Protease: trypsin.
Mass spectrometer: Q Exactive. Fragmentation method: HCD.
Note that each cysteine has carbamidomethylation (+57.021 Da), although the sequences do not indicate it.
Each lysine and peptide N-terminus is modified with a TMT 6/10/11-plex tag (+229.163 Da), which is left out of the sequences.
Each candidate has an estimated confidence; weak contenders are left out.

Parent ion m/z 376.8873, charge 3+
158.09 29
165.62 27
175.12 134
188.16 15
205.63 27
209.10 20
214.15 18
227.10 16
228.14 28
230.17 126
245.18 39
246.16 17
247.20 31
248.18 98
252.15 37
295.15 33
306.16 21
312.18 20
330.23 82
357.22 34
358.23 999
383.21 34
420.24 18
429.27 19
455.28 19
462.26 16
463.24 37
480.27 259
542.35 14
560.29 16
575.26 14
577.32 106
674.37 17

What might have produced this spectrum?
QPPPPAHR, 99%

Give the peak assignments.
{"175.12": "y1+", "312.18": "y2+", "383.21": "y3+", "480.27": "y4+", "577.32": "y5+", "674.37": "y6+", "358.23": "b1+", "455.28": "b2+", "158.09": "y1-NH3+", "295.15": "y2-NH3+", "462.26": "y4-H2O+", "463.24": "y4-NH3+", "560.29": "y5-NH3+", "330.23": "a1+", "209.10": "internal AH", "306.16": "internal PAH", "230.17": "whole tag"}